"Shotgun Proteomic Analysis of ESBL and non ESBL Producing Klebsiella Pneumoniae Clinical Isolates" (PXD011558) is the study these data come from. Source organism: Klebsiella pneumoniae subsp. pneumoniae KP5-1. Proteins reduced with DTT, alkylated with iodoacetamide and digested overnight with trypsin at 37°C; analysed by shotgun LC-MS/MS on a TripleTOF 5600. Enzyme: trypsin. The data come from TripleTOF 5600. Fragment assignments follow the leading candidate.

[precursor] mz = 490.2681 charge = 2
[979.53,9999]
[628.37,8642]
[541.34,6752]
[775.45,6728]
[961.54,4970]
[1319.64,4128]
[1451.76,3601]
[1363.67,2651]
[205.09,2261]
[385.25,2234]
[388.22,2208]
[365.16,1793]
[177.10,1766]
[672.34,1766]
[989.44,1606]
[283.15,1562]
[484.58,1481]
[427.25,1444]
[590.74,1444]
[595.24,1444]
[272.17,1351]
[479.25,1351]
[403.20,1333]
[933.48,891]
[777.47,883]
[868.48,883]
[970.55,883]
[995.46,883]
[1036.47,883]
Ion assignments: 272.17 [y2 +PR] | 385.25 [y3 +L] | 541.34 [y5 +GV] | 628.37 [y6 +S] | 775.45 [y7 +F] | 388.22 [y7++] | 205.09 [b2 +GF] | 177.10 [a2] | 979.53 [p]
Ranking:
#1 GFFSGVLPR: 0.99
Formula: C47H70N12O11 | Precursor error: -7.2 ppm | Matched intensity: 54% | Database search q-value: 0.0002 | Taxon: Klebsiella pneumoniae | Order taken from the database: G1-F2, G5-V6, P8-R9